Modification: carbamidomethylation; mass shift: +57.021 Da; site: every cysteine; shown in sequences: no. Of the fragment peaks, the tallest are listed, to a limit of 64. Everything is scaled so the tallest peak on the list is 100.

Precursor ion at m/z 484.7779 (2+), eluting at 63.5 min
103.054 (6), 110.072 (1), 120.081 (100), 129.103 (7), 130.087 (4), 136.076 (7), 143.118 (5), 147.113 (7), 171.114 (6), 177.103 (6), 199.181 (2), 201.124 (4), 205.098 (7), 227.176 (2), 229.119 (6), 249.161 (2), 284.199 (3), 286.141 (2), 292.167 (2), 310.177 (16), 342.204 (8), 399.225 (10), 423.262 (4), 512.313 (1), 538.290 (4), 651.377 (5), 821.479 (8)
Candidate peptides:
#1 FGLLDIYK, 99%
Modifications: none
Calculated mass: 967.5379 Da
Intensity explained: 95%
Bond coverage: 7 of 7
Matched peaks: 120.081 (immonium F), 129.103 (y1-18), 130.087 (y1-17), 136.076 (immonium Y), 143.118 (internal GL-28), 147.113 (y1), 171.114 (internal GL), 177.103 (a2), 199.181 (internal LL-28), 201.124 (internal LD-28), 205.098 (b2), 227.176 (internal LL), 229.119 (internal LD), 284.199 (internal GLL), 292.167 (y2-18), 310.177 (y2), 342.204 (internal LLD), 399.225 (internal GLLD), 423.262 (y3), 538.290 (y4), 651.377 (y5), 821.479 (y7)

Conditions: Experimental condition: material: cell pellet. The digesting enzyme was trypsin. The spectra were recorded on Q Exactive.